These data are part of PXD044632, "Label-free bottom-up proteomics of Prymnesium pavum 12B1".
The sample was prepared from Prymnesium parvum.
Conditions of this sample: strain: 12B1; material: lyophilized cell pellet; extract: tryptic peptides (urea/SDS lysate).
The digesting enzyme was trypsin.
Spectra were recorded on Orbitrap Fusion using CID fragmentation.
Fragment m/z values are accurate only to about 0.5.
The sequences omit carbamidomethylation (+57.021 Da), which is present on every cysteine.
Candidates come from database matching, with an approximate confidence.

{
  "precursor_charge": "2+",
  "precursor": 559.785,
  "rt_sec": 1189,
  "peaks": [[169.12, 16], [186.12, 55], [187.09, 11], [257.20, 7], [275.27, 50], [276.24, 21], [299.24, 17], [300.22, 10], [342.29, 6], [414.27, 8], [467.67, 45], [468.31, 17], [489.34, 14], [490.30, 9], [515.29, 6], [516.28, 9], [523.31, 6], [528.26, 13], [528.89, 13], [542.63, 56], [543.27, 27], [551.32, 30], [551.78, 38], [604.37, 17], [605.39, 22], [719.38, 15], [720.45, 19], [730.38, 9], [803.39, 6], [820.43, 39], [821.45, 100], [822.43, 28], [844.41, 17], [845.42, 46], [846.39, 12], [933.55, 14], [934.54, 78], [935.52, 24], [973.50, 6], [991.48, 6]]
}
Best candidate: GQITDDVDKK, 99%
Modifications: none; Share of listed intensity explained: 34%; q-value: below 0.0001; Protein: ATP synthase subunit alpha (AB1Y20_004605, A0AB34IZR1); Residues: 557-566; Taxon: Prymnesium parvum; Measured neutral mass: 1117.555 Da; Residues the ladder does not order: G1-Q2, V7-D8
Peak labels:
m/z 169.12: b2-NH3
m/z 186.12: b2
m/z 257.20: y2-H2O
m/z 275.27: y2
m/z 299.24: b3
m/z 467.67: y8++
m/z 489.34: y4
m/z 515.29: b5
m/z 604.37: y5
m/z 719.38: y6
m/z 803.39: y7-NH3
m/z 820.43: y7
m/z 844.41: b8
m/z 933.55: y8